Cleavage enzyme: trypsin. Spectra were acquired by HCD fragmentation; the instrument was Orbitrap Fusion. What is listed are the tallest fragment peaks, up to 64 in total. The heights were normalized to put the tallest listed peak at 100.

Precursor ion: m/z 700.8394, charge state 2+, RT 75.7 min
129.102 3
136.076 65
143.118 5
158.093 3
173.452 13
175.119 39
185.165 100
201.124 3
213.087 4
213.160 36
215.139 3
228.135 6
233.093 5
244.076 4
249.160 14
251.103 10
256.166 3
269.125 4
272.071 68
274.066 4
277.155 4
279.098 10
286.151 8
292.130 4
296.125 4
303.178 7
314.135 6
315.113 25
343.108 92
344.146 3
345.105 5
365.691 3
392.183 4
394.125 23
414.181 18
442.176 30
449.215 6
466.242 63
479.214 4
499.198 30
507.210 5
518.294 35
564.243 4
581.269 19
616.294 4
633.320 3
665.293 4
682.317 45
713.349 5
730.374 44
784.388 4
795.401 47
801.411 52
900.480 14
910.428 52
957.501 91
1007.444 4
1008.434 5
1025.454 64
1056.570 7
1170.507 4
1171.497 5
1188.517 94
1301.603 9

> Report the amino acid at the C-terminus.
Arginine (R)

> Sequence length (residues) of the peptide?
Length: 11 residues.

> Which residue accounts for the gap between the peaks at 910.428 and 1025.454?
The residue matching the gap of 115.026 is aspartate (D), residue mass 115.027.

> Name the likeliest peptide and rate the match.
VLYDDLTDYQR
Probability: 99%
Competing matches: nothing close

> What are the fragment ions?
185.17 = a(2) | 1188.52 = y(9) | 136.08 = imm(Y) | 1025.45 = y(8) | 466.24 = y(3) | 910.43 = y(7) | 795.40 = y(6) | 682.32 = y(5) | 175.12 = y(1) | 213.16 = b(2) | 394.13 = YDD internal | 581.27 = y(4) | 249.16 = LY-CO internal | 279.10 = YD internal | 251.10 = YD-CO internal | 1301.60 = y(10) | 286.15 = y(2)-NH3 | 303.18 = y(2) | 449.22 = y(3)-NH3 | 507.21 = LYDD internal | 1008.43 = y(8)-NH3 | 1171.50 = y(9)-NH3 | 292.13 = YQ internal | 1007.44 = y(8)-H2O | 564.24 = y(4)-NH3 | 1170.51 = y(9)-H2O | 665.29 = y(5)-NH3 | 277.16 = LY internal | 392.18 = LYD internal | 344.15 = DDL internal | 158.09 = y(1)-NH3 | 215.14 = LT internal

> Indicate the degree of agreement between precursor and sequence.
By calculation the m/z is 700.8383, which means an error of +1.6 ppm.

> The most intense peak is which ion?
m/z 185.165 is a(2): the first 2 residues (VL), charge 1+, minus CO.

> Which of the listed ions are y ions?
y1, y2, y3, y4, y5, y6, y7, y8, y9 and y10.

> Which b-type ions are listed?
b2.